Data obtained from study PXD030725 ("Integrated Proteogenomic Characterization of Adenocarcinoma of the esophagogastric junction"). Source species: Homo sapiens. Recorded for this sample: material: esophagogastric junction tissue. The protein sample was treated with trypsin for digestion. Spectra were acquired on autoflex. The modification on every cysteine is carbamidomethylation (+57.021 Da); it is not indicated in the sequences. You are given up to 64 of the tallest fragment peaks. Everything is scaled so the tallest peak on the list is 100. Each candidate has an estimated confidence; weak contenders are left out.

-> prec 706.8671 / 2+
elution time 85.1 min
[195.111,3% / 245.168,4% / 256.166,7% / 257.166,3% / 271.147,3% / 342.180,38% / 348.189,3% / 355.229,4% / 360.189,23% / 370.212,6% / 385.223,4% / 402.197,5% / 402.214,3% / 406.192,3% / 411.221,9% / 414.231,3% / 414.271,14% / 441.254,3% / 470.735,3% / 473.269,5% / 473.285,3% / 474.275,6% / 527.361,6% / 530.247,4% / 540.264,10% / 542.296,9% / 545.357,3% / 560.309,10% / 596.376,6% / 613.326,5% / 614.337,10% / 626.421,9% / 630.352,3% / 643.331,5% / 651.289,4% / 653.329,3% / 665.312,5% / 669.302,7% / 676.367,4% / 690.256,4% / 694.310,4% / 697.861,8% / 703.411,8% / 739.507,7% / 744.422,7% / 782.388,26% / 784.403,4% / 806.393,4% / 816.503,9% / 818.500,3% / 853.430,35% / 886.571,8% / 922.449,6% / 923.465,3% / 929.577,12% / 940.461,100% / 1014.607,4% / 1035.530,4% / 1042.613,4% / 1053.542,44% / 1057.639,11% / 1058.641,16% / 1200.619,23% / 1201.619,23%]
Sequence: [Delta:H(2)C(2)]-VSFLSALEEYTK [high, 85%]
Modified residues: an acetaldehyde adduct on the N-terminus
Theoretical neutral mass: 1411.7235 Da
Matched intensity: 64%
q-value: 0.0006
Protein: Apolipoprotein A-I (APOA1, P02647)
Species: Homo sapiens
Stretches of unproven order: V1-S2, Y10-K12
Ion assignments:
411.221: y3
540.264: y4
669.302: y5
782.388: y6
853.430: y7
940.461: y8
470.735: y8^2
1053.542: y9
1200.619: y10
360.189: b3
473.269: b4
560.309: b5
744.422: b7
651.289: y5-H2O
922.449: y8-H2O
1035.530: y9-H2O
195.111: b2-H2O
342.180: b3-H2O
542.296: b5-H2O
613.326: b6-H2O
697.861: prec-H2O^2
348.189: internal SFL
1201.619: y10 iso1